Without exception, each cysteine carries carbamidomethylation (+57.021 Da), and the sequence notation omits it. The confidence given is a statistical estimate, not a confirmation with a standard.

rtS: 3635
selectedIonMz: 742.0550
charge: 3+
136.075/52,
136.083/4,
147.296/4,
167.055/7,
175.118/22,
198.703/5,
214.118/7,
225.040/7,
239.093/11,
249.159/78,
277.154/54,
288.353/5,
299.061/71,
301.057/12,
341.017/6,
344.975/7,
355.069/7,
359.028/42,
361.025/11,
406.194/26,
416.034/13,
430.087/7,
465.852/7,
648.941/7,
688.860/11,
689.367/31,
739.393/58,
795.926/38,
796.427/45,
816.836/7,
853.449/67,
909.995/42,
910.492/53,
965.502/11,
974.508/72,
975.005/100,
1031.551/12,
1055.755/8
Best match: YLELDLTSGALFVNERIDR
Match confidence: fairly high
Mods: none
Formula: C99H158N26O32
Calculated monoisotopic mass: 2223.1535 Da
Precursor mass error: -4.7 ppm
Intensity explained: 72%
What each peak is: 136.075 is immonium Y | 175.118 is y1 | 214.118 is internal VN | 249.159 is a2 | 277.154 is b2 | 406.194 is b3 | 688.860 is y12++ | 739.393 is y13++ | 795.926 is y14++ | 796.427 is y14++ iso1 | 853.449 is y15++ | 909.995 is y16++ | 910.492 is y16++ iso1 | 965.502 is y17-H2O++ | 974.508 is y17++ | 975.005 is y17++ iso1

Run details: The specimen is from Homo sapiens. Proteins were proteolysed with trypsin. Fragmentation = HCD.